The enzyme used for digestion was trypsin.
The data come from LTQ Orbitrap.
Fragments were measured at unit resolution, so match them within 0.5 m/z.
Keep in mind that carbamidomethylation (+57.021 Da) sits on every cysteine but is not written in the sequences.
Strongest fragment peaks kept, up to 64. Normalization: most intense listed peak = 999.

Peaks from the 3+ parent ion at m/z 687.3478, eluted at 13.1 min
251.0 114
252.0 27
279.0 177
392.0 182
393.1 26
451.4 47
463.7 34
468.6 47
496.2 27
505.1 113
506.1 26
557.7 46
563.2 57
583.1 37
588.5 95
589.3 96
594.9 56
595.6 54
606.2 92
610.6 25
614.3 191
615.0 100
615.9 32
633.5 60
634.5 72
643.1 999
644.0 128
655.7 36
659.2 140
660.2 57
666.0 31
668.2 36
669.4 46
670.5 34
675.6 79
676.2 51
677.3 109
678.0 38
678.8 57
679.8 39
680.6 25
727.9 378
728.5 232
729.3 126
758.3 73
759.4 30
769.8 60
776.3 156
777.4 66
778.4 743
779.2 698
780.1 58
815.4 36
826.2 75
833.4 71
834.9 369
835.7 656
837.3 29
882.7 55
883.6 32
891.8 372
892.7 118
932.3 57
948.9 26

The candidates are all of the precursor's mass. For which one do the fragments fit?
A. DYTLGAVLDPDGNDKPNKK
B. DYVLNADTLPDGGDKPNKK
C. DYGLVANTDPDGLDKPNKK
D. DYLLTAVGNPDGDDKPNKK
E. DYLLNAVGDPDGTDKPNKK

Answer: D

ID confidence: high, 99%
Ions assigned: 251.0 is a2, 279.0 is b2, 392.0 is b3, 393.1 is b3 isotope, 505.1 is b4, 506.1 is b4 isotope, 606.2 is b5, 614.3 is y5, 643.1 is y12++, 659.2 is b6-H2O, 660.2 is b6-H2O isotope, 677.3 is b6, 727.9 is y14++, 729.3 is y6, 758.3 is b7-H2O, 759.4 is b7-H2O isotope, 776.3 is b7, 777.4 is b7 isotope, 778.4 is y15++, 833.4 is b8, 834.9 is y16++, 891.8 is y17++